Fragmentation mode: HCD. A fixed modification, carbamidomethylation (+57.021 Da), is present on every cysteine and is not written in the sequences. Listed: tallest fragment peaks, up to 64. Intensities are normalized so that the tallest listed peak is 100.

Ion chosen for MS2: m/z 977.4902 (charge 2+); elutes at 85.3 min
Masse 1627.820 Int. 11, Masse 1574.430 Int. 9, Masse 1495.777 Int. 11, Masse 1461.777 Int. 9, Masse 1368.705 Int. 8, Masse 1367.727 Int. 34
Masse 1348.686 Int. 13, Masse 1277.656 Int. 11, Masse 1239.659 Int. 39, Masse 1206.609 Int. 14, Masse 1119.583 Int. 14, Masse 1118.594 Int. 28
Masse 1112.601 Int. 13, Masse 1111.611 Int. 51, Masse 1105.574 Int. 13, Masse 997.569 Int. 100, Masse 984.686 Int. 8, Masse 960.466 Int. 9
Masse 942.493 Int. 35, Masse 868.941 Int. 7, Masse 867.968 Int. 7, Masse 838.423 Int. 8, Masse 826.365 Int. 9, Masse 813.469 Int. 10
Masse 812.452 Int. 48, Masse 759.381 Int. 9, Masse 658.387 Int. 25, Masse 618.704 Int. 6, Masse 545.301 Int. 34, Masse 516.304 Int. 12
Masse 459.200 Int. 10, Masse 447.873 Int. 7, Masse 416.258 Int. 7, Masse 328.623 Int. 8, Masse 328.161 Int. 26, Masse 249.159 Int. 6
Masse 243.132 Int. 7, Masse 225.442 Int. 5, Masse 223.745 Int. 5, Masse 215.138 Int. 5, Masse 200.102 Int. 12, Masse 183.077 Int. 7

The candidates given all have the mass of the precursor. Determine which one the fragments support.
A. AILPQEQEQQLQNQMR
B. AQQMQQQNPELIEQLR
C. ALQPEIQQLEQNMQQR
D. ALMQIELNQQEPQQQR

It is B, AQQMQQQNPELIEQLR. Ion types: b and y; matched: 0 for A, 11 for B, 0 for C and 0 for D.

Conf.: 99%
Annotation: y3+ at 416.258 | y4+ at 545.301 | y5+ at 658.387 | y8+ at 997.569 | y9+ at 1111.611 | y10+ at 1239.659 | y11+ at 1367.727 | y12+ at 1495.777 | b2+ at 200.102 | b3+ at 328.161 | b4+ at 459.200 | y14-H2O++ at 868.941 | b2-NH3+ at 183.077 | internal EL-CO at 215.138 | internal EL at 243.132